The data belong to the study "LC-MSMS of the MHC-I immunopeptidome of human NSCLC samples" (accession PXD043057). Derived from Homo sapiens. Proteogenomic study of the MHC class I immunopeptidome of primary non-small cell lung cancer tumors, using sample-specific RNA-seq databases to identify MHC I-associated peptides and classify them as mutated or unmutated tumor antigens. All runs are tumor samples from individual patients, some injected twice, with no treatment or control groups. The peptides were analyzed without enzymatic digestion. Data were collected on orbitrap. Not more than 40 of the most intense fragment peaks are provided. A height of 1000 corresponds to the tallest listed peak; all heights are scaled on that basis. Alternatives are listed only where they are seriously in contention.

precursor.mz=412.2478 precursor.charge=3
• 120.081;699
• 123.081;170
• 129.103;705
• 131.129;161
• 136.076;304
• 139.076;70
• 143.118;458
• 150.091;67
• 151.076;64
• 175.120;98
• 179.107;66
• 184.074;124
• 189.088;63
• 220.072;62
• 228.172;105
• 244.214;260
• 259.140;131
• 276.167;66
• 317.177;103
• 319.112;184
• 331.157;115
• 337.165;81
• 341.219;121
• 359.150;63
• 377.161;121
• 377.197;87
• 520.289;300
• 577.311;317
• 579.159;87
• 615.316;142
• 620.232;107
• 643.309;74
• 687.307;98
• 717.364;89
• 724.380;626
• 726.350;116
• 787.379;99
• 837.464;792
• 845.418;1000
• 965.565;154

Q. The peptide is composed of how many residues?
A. The peptide is 11 residues long.

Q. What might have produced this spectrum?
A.
#1 AVVKLFGPFTR (secure)

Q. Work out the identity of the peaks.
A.
ion	m/z
y7	837.464
imm F	120.081
y6	724.380
a2	143.118
y5	577.311
y4	520.289
y8	965.565
y2-NH3	259.140
internal-VK	228.172
y1	175.120
y2	276.167

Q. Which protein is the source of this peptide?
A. Cytochrome b-245 light chain (CYBA, P13498), residues 75 to 85.